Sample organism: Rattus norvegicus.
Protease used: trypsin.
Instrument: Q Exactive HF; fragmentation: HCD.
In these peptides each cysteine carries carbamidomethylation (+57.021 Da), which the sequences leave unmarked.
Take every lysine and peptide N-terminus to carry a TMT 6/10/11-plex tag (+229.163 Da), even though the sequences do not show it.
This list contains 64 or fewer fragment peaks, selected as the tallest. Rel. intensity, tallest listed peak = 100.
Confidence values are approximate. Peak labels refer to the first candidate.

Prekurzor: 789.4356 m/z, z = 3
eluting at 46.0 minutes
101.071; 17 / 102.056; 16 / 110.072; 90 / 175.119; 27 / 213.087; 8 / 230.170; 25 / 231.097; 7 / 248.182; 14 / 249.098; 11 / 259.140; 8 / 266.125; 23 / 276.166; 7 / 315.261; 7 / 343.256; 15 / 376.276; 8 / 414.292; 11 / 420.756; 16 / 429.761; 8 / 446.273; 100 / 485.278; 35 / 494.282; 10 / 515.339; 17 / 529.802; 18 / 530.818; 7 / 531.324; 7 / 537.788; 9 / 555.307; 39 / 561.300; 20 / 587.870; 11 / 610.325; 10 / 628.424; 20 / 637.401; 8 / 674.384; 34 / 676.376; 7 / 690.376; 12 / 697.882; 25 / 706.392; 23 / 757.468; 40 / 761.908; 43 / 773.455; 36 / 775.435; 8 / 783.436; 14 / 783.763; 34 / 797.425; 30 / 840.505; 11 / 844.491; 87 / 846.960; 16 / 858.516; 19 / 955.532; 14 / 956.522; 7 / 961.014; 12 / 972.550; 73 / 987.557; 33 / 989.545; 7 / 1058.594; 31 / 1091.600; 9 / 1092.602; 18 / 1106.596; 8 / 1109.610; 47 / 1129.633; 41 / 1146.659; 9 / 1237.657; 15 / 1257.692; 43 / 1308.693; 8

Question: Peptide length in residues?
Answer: Peptide length = 20 residues.

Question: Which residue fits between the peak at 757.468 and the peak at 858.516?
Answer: The gap comes to 101.048. The residue that fits is threonine (T), residue mass 101.048.

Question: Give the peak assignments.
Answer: 101.07 -> immonium Q, 102.06 -> immonium E, 110.07 -> immonium H, 175.12 -> y1, 213.09 -> ET-H2O internal, 230.17 -> tag ion, 231.10 -> ET internal, 259.14 -> y2-NH3, 266.13 -> QH internal, 276.17 -> y2, 315.26 -> a1, 343.26 -> b1, 414.29 -> b2, 446.27 -> y4, 515.34 -> b3, 555.31 -> y10 2+, 561.30 -> y5, 628.42 -> b4, 674.38 -> y6, 690.38 -> y13 2+, 697.88 -> b11 2+, 757.47 -> b5, 761.91 -> b12 2+, 773.46 -> y7, 783.44 -> p-H2O 3+, 783.76 -> p-NH3 3+, 797.43 -> b13 2+, 840.51 -> b6-H2O, 844.49 -> y8, 846.96 -> b14 2+, 858.52 -> b6, 961.01 -> b16 2+, 972.55 -> y9, 987.56 -> b7, 1058.59 -> b8, 1091.60 -> y10-H2O, 1109.61 -> y10, 1129.63 -> b9, 1237.66 -> y11, 1257.69 -> b10, 1308.69 -> y12

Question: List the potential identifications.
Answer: LATLETEAAQHQAVIDGLTR
Confidence: very high, 99%

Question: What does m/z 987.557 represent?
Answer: Ion b7 is the peak at m/z 987.557: the first 7 residues (LATLETE), charge 1+.

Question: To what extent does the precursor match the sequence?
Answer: That is an error of +1.9 ppm, since the calculated m/z is 789.4341.